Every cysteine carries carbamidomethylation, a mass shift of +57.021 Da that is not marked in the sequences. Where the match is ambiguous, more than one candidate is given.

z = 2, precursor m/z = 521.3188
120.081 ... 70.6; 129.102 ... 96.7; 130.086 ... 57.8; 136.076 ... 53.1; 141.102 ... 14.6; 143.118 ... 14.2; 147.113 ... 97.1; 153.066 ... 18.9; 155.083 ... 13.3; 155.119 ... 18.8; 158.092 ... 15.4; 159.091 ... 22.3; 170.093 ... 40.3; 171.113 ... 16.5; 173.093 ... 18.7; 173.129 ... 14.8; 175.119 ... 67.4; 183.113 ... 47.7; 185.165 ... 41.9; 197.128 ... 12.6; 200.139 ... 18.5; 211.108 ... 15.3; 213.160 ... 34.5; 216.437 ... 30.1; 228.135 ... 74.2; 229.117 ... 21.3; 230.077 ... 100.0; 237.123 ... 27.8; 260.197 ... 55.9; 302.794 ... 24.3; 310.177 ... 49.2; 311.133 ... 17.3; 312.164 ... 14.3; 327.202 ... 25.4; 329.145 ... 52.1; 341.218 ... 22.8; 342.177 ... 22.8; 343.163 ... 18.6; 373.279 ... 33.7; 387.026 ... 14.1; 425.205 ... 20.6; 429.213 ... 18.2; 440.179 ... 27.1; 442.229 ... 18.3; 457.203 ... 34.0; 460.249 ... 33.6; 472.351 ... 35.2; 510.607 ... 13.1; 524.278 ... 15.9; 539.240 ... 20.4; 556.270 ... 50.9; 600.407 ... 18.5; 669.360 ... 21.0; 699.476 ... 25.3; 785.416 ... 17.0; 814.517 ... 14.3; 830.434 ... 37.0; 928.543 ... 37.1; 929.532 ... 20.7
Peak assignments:
y(1) +K 147.113
y(2) +L 260.197
y(3) +L 373.279
y(8) 814.517
y(9) +N 928.543
b(2) +IN 228.135
b(7) 669.360
y(1)-H2O 129.102
y(1)-NH3 130.086
b(2)-NH3 211.108
a(2) 200.139
Peptide: INGVDVALLK
Assignment confidence: very high, 98%
Competing matches: none close
Molecular formula: C47H84N12O14
Monoisotopic mass: 1040.6230 Da
Error: +0.0 ppm
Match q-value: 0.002
Order not fixed by the main ion series: G3-A7

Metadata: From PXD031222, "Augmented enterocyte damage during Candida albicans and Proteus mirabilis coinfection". The study covers Candida albicans and Proteus mirabilis HI4320. Sample details: strain: HI4320; medium: KBM cell culture medium; treatment: none (unconditioned medium); time: 5 h. Enzymatic digestion was performed using trypsin. Spectra from Q Exactive HF.